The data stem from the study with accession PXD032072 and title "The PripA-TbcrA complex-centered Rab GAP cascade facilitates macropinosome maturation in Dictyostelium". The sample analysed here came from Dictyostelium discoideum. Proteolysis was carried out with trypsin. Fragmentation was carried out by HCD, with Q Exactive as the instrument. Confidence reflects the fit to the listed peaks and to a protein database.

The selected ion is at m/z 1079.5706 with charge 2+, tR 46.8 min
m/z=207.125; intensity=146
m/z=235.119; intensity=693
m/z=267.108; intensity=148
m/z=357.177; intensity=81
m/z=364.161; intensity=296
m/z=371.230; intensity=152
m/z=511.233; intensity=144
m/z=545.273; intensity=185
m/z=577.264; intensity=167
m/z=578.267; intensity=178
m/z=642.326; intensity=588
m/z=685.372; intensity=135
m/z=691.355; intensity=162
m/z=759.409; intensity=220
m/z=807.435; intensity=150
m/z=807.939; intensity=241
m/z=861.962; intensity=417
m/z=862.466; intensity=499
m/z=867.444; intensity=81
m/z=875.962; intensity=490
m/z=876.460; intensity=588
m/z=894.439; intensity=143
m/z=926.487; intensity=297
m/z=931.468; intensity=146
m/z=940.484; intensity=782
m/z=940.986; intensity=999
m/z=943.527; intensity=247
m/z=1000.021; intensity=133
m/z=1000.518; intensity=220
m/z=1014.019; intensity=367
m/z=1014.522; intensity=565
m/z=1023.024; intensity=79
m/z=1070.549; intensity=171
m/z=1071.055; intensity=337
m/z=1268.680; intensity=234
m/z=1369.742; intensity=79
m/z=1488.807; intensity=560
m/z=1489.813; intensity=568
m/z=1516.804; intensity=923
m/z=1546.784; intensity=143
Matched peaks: 545.273 y4 | 642.326 y5 +P | 1023.024 y17++ | 371.230 b3 +IKE | 943.527 b8 | 1268.680 b11 +PVE | 1369.742 b12 +T | 685.372 b12++ | 1516.804 b13 +F | 807.435 b14++ +P | 875.962 b15++ +H | 940.484 b16++ +E | 1014.019 b17++ +F | 867.444 b15-NH3++ | 1488.807 a13 | 1071.055 parent-NH3++ | 207.125 int. PH-CO | 235.119 int. PH | 267.108 int. HE | 364.161 int. PHE | 511.233 int. FPHE | 807.939 b14++ 13C | 876.460 b15++ 13C | 940.986 b16++ 13C | 1014.522 b17++ 13C | 1489.813 a13 13C
Peptide candidates:
1. IKELESSRPVETFPHEFL (0.99)
PTMs: none
Chemical formula: C99H152N24O30
Theoretical neutral mass: 2157.1106 Da
Mass error: +7.4 ppm
Matched intensity: 77%
Organism: Dictyostelium discoideum
Precursor neutral mass: 2157.127 Da
Order taken from the database: K2-E3, L4-R8, P9-E11